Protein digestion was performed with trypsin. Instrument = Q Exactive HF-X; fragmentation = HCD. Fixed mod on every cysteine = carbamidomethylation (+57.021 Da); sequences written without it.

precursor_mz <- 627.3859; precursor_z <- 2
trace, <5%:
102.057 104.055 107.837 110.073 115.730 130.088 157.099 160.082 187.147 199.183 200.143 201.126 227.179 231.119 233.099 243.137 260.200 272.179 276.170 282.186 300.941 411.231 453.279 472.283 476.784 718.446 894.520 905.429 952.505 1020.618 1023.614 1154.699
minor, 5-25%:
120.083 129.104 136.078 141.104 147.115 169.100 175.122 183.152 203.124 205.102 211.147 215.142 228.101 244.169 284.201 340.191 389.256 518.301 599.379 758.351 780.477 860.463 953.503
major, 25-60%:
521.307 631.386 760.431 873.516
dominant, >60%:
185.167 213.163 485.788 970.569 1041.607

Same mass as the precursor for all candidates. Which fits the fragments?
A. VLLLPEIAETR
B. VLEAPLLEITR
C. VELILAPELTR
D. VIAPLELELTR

D, VIAPLELELTR.

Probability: 99%
Fragment matches:
175.122 y1
276.170 y2
389.256 y3
518.301 y4
631.386 y5
760.431 y6
873.516 y7
970.569 y8
485.788 y8++
1041.607 y9
521.307 y9++
1154.699 y10
213.163 b2
284.201 b3
476.784 y8-H2O++
185.167 a2
141.104 internal AP-CO
169.100 internal AP
183.152 internal PL-CO
187.147 internal LT-CO
211.147 internal PL
215.142 internal LT
243.137 internal LE
282.186 internal IAP
340.191 internal PLE
411.231 internal APLE
453.279 internal PLEL
102.057 immonium E